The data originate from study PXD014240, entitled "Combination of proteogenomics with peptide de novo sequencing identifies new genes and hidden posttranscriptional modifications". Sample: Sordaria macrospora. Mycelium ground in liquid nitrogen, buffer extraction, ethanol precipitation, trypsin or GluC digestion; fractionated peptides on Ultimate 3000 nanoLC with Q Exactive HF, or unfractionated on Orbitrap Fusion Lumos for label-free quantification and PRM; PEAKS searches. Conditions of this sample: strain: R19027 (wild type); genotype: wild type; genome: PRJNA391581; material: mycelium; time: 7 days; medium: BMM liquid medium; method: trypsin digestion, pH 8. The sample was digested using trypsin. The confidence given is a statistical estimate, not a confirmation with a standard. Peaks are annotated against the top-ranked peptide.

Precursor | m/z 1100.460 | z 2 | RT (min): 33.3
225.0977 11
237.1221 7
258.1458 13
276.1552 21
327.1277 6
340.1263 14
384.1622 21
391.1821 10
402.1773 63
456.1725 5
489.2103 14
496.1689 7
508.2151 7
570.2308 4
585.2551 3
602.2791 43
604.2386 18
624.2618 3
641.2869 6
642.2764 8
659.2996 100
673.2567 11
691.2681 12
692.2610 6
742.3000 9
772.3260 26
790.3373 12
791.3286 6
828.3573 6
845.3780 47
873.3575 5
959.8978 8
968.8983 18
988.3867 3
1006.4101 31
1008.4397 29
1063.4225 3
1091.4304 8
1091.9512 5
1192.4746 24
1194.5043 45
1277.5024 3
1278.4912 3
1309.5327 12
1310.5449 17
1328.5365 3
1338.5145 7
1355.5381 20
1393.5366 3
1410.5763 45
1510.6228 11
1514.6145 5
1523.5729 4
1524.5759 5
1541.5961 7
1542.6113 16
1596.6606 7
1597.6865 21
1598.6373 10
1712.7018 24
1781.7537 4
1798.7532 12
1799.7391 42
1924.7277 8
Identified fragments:
  276.1552 y2 +EK
  391.1821 y3 +D
  602.2791 y5 +PN
  659.2996 y6 +G
  845.3780 y7 +W
  1008.4397 y8 +Y
  1194.5043 y10 +GE
  1309.5327 y11 +D
  1410.5763 y12 +T
  1798.7532 y16
  402.1773 b3 +TYH
  489.2103 b4 +S
  604.2386 b5 +D
  691.2681 b6 +S
  790.3373 b7 +V
  1006.4101 b9 +TD
  1063.4225 b10 +G
  1192.4746 b11 +E
  1355.5381 b12 +Y
  1598.6373 b14 +WG
  258.1458 y2-H2O
  585.2551 y5-NH3
  641.2869 y6-H2O
  642.2764 y6-NH3
  828.3573 y7-NH3
  959.8978 y17-NH3++
  384.1622 b3-H2O
  673.2567 b6-H2O
  772.3260 b7-H2O
  237.1221 a2
  1091.9512 parent-NH3++
  225.0977 int HS
  327.1277 int PND
  340.1263 int HSD
  456.1725 int PNDE
  1310.5449 y11 13C
Likeliest peptide: TYHSDSVTDGEYWGPNDEK - almost certain, 99%
Formula: C95H130N24O37 | Theoretical neutral mass: 2198.9029 Da | Bonds covered: 14 of 18 | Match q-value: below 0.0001 | Protein's organism: Sordaria macrospora